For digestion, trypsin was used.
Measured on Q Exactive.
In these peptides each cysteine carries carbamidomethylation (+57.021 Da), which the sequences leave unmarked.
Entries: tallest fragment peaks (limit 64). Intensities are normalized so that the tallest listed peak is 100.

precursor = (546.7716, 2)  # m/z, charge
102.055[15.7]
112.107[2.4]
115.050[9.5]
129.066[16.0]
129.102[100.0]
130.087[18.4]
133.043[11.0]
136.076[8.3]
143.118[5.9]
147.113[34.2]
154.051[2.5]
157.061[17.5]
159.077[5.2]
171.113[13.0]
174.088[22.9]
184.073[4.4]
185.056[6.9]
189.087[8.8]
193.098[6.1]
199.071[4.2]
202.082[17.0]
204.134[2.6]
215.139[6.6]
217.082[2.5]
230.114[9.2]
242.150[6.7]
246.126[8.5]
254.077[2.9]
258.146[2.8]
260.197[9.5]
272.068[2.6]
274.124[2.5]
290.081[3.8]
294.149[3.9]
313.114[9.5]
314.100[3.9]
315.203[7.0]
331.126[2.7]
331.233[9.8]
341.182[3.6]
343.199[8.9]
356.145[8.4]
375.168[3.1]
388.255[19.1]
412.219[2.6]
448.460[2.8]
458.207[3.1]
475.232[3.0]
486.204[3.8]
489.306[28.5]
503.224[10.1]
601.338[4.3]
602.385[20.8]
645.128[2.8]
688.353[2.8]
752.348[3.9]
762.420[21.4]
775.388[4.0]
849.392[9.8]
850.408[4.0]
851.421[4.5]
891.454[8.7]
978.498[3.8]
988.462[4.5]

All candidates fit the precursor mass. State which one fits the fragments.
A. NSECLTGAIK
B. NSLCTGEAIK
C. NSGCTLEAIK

Answer: A
Matched ions (b and y): 11 for A, 6 for B and 6 for C.

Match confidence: 99%
Identified fragments: 102.055 = immonium E, 129.102 = y1-H2O, 130.087 = y1-NH3, 133.043 = immonium C(cam), 147.113 = y1, 174.088 = a2, 184.073 = b2-H2O, 185.056 = b2-NH3, 202.082 = b2, 230.114 = TGA internal, 242.150 = GAI internal, 260.197 = y2, 313.114 = b3-H2O, 314.100 = b3-NH3, 331.126 = b3, 331.233 = y3, 343.199 = LTGA internal, 375.168 = CLT internal, 388.255 = y4, 489.306 = y5, 602.385 = y6, 762.420 = y7, 891.454 = y8, 978.498 = y9